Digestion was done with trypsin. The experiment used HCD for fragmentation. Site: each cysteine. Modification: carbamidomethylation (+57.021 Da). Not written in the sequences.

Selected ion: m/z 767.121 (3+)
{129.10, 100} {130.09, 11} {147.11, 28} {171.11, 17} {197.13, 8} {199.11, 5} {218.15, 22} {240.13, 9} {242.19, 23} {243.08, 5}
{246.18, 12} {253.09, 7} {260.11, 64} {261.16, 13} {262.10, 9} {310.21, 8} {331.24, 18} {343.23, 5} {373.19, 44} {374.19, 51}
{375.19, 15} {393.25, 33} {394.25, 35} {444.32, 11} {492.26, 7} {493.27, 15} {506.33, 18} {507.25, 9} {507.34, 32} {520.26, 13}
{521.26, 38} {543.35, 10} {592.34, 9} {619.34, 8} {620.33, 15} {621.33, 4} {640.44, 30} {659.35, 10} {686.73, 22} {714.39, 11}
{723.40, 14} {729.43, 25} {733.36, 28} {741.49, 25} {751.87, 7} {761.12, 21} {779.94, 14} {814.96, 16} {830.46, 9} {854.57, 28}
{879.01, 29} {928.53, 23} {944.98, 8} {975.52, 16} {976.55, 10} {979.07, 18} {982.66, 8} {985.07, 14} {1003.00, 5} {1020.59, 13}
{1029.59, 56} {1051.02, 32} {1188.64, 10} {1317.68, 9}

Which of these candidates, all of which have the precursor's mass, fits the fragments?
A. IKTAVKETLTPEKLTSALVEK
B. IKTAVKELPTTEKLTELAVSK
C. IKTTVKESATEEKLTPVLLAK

C: IKTTVKESATEEKLTPVLLAK.

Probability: 99%
Interpreted peaks: 147.11 [y1], 218.15 [y2], 331.24 [y3], 444.32 [y4], 640.44 [y6], 741.49 [y7], 854.57 [y8], 982.66 [y9], 814.96 [y15 2+], 879.01 [y16 2+], 979.07 [y18 2+], 1029.59 [y19 2+], 686.73 [y19 3+], 729.43 [y20 3+], 242.19 [b2], 343.23 [b3], 543.35 [b5], 1188.64 [b11], 1317.68 [b12], 659.35 [b12 2+], 723.40 [b13 2+], 779.94 [b14 2+], 830.46 [b15 2+], 928.53 [b17 2+], 985.07 [b18 2+], 129.10 [y1-H2O], 130.09 [y1-NH3], 1020.59 [y19-H2O 2+], 714.39 [b13-H2O 2+], 976.55 [b18-NH3 2+], 761.12 [p-H2O 3+], 310.21 [internal-PVL]